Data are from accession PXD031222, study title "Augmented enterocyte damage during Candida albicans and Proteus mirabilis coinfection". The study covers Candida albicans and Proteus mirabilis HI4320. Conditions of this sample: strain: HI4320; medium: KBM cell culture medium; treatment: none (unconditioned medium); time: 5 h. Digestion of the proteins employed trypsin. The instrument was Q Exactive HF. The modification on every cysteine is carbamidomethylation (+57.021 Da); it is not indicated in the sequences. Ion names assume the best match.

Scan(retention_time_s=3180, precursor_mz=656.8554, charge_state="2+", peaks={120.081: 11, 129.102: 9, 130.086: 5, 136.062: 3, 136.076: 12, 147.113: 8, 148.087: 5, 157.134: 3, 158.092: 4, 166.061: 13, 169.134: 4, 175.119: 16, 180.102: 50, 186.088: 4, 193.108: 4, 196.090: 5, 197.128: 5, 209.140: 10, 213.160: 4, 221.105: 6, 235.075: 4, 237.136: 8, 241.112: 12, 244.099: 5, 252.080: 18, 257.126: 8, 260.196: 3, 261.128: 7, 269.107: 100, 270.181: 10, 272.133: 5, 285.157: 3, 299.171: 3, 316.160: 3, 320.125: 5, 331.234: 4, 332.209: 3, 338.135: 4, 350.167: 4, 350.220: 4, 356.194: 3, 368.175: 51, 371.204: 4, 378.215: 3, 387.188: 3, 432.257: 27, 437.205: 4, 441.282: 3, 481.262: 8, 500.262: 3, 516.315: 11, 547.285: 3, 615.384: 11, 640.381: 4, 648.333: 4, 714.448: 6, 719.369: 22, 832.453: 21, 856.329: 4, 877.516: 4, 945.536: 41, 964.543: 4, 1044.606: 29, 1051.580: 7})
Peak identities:
175.119  y1 +R
432.257  y4 +VAS
547.285  y5 +D
648.333  y6 +T
719.369  y7 +A
832.453  y8 +I
945.536  y9 +L
1044.606  y10 +V
269.107  b2 +MH
368.175  b3 +V
481.262  b4 +L
158.092  y1-NH3
316.160  y3-NH3
350.167  b3-H2O
241.112  a2
209.140  int. HV-CO
213.160  int. VL
237.136  int. HV
350.220  int. HVL
387.188  int. ATDV
First choice: MHVLIATDVASR
Est. probability: 99%
Could also be: n/a
Modifications: none
Precursor error: -0.5 ppm
Matched intensity: 56%
Protein match: ATP-dependent RNA helicase SrmB (srmB, B4F056)
Organism: Proteus mirabilis
Order not shown by the fragments: M1-H2, V9-S11
Another precursor seems to contribute: IM[+15.9949]SSYVVGQAIK, 2+, precursor 656.35. Ions: y1 147.113, y2 260.196, b2 261.128, y3 331.234, y5 516.315, y6 615.384, y7 714.448, y8 877.516, y9 964.543, y10 1051.580